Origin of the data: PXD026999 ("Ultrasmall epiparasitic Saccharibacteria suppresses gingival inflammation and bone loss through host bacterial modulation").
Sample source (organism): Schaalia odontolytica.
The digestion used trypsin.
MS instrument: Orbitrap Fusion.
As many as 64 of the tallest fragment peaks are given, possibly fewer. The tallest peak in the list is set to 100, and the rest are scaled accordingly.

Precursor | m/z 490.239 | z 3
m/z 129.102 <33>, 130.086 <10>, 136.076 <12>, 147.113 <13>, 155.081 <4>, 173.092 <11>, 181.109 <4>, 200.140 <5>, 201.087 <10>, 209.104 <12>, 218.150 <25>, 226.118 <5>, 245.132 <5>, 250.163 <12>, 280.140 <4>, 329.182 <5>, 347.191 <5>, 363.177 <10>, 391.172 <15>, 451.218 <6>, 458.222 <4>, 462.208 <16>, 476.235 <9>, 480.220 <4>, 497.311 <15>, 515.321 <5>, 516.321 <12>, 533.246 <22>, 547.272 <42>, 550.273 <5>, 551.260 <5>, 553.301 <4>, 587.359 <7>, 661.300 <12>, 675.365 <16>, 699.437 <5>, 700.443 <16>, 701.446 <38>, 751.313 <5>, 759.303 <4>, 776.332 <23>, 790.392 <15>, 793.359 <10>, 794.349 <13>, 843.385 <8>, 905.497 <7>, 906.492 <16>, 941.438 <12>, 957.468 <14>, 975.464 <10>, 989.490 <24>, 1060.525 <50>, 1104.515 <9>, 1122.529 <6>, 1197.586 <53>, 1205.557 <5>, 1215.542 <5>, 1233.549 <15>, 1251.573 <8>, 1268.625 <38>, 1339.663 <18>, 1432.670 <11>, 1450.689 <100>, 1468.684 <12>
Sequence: EAAHAAQDKAEEAK 99%
Share of listed intensity explained: 61%
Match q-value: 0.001
Organism: Schaalia odontolytica
Precursor neutral mass: 1467.695 Da
Assignments: 129.102 = y1-H2O | 130.086 = y1-NH3 | 147.113 = y1 | 173.092 = a2 | 181.109 = int. AH-CO | 200.140 = y2-H2O | 201.087 = b2 | 209.104 = int. AH | 218.150 = y2 | 280.140 = int. AAH | 329.182 = y3-H2O | 347.191 = y3 | 391.172 = b4-H2O | 451.218 = y8-NH3^2 | 458.222 = y4-H2O | 462.208 = b5-H2O | 476.235 = y4 | 480.220 = b5 | 533.246 = b6-H2O | 547.272 = y5 | 551.260 = b6 | 661.300 = b7-H2O | 675.365 = y6 | 776.332 = b8-H2O | 790.392 = y7 | 794.349 = b8 | 975.464 = b10-H2O | 989.490 = y9 | 1060.525 = y10 | 1104.515 = b11-H2O | 1122.529 = b11 | 1197.586 = y11 | 1233.549 = b12-H2O | 1251.573 = b12 | 1268.625 = y12 | 1339.663 = y13